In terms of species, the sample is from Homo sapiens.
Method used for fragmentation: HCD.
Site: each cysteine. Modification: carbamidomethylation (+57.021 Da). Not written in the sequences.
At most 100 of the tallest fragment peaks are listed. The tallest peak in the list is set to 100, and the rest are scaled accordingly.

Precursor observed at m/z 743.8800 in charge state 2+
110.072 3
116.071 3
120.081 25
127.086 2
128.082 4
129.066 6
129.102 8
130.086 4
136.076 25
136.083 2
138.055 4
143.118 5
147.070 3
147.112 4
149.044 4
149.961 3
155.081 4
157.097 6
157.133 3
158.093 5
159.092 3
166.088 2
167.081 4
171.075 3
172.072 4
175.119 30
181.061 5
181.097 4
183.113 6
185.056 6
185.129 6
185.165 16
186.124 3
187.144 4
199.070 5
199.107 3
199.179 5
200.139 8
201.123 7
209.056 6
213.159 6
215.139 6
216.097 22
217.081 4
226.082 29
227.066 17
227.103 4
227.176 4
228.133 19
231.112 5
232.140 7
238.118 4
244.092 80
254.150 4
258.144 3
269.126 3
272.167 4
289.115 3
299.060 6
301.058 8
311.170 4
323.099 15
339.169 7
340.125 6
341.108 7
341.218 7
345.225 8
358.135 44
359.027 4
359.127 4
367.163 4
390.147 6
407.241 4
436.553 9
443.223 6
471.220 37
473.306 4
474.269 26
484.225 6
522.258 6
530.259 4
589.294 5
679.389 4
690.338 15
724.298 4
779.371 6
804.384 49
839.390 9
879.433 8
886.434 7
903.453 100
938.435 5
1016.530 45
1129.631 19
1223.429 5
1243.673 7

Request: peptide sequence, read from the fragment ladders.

With a charge of 2+, the precursor at m/z 743.8800 amounts to 1485.745 Da as a neutral molecule.

y ladder (C-terminus first), start = water + proton (19.018):
y1 175.119: +156.101 = R
y2 232.140: +57.021 = G
y3 345.225: +113.085 = L/I
y4 474.269: +129.044 = E
y5 589.294: +115.025 = D
y6 690.338: +101.044 = T
y7 804.384: +114.046 = N
y8 903.453: +99.069 = V
y9 1016.530: +113.077 = L/I
y10 1129.631: +113.101 = L/I
y11 1243.673: +114.042 = N
Difference between MH+ and the last y ion: 243.08 = a gap that fits D + Q, or E + N (order open)

b ladder (N-terminus first), start = proton (1.007):
b2 244.092: +243.085 = a gap that fits D + Q, or E + N, or G + W (order open)
b3 358.135: +114.043 = N
b4 471.220: +113.085 = L/I

Sequence with mass gaps: <gap 243.085>NLLVNTDELGR. Any L could be I.

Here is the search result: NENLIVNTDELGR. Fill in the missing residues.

- NE: calculated 243.086, observed 243.085
Whole peptide: calculated 1485.742 Da, measured 1485.745.

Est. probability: 99%
Fragment ions:
y1 +R: 175.119
y2 +G: 232.140
y3 +L: 345.225
y4 +E: 474.269
y5 +D: 589.294
y6 +T: 690.338
y7 +N: 804.384
y8 +V: 903.453
y9 +I: 1016.530
y10 +L: 1129.631
y11 +N: 1243.673
b2 +NE: 244.092
b3 +N: 358.135
b4 +L: 471.220
y1-NH3: 158.093
y8-NH3: 886.434
y8-H2O++: 443.223
b2-H2O: 226.082
b2-NH3: 227.066
b3-H2O: 340.125
b3-NH3: 341.108
a2: 216.097
internal IV-CO: 185.165
internal TD-H2O: 199.070
internal LI-CO: 199.179
internal NL-CO: 200.139
internal IV: 213.159
internal TD: 217.081
internal LI: 227.176
internal NL: 228.133
internal NLI: 341.218